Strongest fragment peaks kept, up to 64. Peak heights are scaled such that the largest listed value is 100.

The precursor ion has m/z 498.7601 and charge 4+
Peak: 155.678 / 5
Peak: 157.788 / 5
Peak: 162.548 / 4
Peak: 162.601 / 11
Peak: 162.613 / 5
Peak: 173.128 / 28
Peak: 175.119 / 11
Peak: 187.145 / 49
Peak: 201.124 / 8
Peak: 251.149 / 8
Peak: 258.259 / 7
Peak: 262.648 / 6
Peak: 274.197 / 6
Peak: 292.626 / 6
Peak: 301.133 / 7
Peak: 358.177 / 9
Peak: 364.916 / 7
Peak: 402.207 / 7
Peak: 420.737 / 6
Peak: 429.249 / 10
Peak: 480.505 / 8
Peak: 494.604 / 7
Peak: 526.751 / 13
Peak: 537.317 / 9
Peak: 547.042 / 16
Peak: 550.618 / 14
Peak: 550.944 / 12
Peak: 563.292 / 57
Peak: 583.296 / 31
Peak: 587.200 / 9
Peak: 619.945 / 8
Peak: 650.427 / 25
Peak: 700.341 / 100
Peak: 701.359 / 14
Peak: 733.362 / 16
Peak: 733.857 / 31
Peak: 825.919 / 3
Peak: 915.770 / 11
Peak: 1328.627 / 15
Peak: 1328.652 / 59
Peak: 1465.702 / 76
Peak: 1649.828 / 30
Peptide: AATVALHYLNTHHGSPFR
ID confidence: 0.90
Monoisotopic mass: 1991.0126 Da
Share of listed intensity explained: 60%
Bond coverage: 8 of 17
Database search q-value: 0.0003
From protein: Latexin isoform X1 (lxn, A0A6P6LAS1)
Observed mass: 1991.011 Da
Residues whose order the peaks leave open: A1-V4, A5-L6, N10-H12, G14-F17
Peak assignments: 173.128 = TV-CO internal, 175.119 = y1, 201.124 = TV internal, 251.149 = LH internal, 402.207 = y3-NH3, 526.751 = y9^2+, 550.618 = y14^3+, 563.292 = y5, 583.296 = y10^2+, 700.341 = y6, 733.362 = y12^2+, 1328.652 = y11, 1465.702 = y12, 1649.828 = y14

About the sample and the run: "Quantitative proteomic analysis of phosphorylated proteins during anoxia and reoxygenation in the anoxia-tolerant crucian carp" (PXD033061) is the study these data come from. The biological material was derived from Carassius carassius. Experimental condition: material: brain; extract: phosphopeptides (TiO2 enrichment). Enzymatic digestion was performed using trypsin. Mass spectrometer used: Q Exactive.